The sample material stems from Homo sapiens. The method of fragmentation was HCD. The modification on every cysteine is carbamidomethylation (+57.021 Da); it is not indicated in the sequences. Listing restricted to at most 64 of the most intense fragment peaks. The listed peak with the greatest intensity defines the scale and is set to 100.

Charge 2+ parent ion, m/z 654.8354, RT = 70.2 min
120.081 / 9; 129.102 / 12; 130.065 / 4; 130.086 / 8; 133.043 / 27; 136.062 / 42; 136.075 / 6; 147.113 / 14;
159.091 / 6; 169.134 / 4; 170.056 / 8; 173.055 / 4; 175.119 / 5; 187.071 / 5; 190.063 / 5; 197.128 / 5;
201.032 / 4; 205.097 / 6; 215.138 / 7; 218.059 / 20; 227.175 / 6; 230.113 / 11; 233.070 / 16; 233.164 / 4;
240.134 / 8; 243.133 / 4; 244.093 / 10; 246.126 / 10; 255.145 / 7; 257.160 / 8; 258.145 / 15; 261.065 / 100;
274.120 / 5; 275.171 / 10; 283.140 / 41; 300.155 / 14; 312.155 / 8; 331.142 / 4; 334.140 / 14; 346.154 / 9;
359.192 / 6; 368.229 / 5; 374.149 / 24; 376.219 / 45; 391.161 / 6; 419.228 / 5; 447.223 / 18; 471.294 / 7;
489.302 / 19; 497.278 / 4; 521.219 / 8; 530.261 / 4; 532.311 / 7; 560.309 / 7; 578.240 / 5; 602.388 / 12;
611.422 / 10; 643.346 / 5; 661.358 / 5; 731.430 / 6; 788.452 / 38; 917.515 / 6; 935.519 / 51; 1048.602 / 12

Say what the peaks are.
{"y1 +K": 147.113, "y2 +Q": 275.171, "y3 +T": 376.219, "y4 +L": 489.302, "y5 +L": 602.388, "y6 +E": 731.430, "y7 +G": 788.452, "y8 +F": 935.519, "y9 +I": 1048.602, "b2 +[+43.0058]-GC": 261.065, "b3 +I": 374.149, "b4 +F": 521.219, "b5 +G": 578.240, "y1-H2O": 129.102, "y1-NH3": 130.086, "y2-H2O": 257.160, "y2-NH3": 258.145, "y3-NH3": 359.192, "y4-H2O": 471.294, "y8-H2O": 917.515, "a2": 233.070, "a3": 346.154, "int(GE)": 187.071, "int(LT-H2O)": 197.128, "int(FG)": 205.097, "int(LT)": 215.138, "int(LL)": 227.175, "int(TQ)": 230.113, "int(EL)": 243.133, "int(CI-CO)": 246.126, "int(CI)": 274.120, "int(GEL)": 300.155, "int(FGE)": 334.140, "int(IFGE)": 447.223, "Imm-F": 120.081, "Imm-C(cam)": 133.043}

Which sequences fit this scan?
[+43.0058]-GCIFGELLTQK
Confidence: 99%

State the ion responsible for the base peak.
m/z 261.065 corresponds to b2, i.e. the first 2 residues (GC), charge 1+.

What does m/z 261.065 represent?
The ion b2 gives the peak at m/z 261.065; it corresponds to the first 2 residues (GC), charge 1+.

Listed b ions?
b2, b3, b4 and b5.

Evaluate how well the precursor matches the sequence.
Theoretical m/z = 654.8345, thus error = +1.4 ppm.